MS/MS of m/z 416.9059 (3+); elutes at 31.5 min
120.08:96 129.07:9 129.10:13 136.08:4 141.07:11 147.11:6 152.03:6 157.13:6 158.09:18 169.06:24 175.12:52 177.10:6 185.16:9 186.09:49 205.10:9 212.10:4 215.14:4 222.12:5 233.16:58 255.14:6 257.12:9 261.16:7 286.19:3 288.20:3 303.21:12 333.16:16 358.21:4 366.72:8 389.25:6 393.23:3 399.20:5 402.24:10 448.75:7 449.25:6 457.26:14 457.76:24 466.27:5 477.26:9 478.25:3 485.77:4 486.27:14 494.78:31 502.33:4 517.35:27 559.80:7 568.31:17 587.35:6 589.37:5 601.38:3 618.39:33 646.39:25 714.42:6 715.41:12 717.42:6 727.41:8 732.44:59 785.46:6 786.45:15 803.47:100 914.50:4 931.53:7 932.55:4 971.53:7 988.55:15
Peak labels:
175.12,y1
303.21,y2
517.35,y4
618.39,y5
732.44,y6
366.72,y6^2+
803.47,y7
402.24,y7^2+
931.53,y8
466.27,y8^2+
988.55,y9
494.78,y9^2+
568.31,y10^2+
261.16,b2
158.09,y1-NH3
286.19,y2-NH3
714.42,y6-H2O
715.41,y6-NH3
358.21,y6-NH3^2+
785.46,y7-H2O
786.45,y7-NH3
393.23,y7-H2O^2+
914.50,y8-NH3
457.26,y8-H2O^2+
457.76,y8-NH3^2+
971.53,y9-NH3
485.77,y9-H2O^2+
486.27,y9-NH3^2+
559.80,y10-NH3^2+
233.16,a2
177.10,int FG-CO
186.09,int GQ
205.10,int FG
215.14,int TL
257.12,int GQA
333.16,int FGQ
120.08,F immonium
Proposed sequence: IFGQANTTLKR
Confidence: near certain
Calculated monoisotopic mass: 1247.6986 Da
Precursor error: -2.2 ppm
Protein: Long-chain-fatty-acid--CoA ligase 1 (ACSL1, P33121)
Protein positions: 377-387
Species: Homo sapiens

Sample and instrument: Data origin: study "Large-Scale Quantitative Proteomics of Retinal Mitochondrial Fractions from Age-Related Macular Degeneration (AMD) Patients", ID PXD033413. Sample organism: Homo sapiens. Label-free quantitative proteomics of organelle (mitochondria)-enriched fractions of retinal pigment epithelium from human donor eyes, comparing donors without AMD (Minnesota Grading System stage 1) with donors with early AMD (stage 2). The aim is to find dysregulation of the RPE mitochondrial proteome during the transition from healthy aging to early AMD. Digestion was done with trypsin. These spectra were measured on Orbitrap Fusion Lumos.